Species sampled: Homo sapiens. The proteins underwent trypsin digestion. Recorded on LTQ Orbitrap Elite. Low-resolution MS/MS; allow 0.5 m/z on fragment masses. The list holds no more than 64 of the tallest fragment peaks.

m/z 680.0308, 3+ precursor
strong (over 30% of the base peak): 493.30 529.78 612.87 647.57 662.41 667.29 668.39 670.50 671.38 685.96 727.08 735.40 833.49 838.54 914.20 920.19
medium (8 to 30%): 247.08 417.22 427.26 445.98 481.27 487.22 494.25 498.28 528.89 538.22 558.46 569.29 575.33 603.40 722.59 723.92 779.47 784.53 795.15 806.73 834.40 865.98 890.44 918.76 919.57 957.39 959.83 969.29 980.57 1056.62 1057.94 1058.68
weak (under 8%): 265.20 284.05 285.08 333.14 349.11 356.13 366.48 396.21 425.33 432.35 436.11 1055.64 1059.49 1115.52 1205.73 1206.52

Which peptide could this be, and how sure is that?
{"AAAAAAAAVPSAGPAGPAPTSAAGR(+6)": "very high"}

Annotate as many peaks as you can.
y7^2 (333.14), y9 (833.49), y9^2 (417.22), y10 (890.44), y10^2 (445.98), y12 (1058.68), y12^2 (529.78), y13 (1115.52), y13^2 (558.46), y16^2 (685.96), y17^2 (735.40), y19^2 (806.73), b5 (356.13), b6 (427.26), b7 (498.28), b8 (569.29), b9 (668.39), b13 (980.57), b16 (1205.73), b16^2 (603.40), y11^2 or b7-17 (481.27), y12+i (1059.49)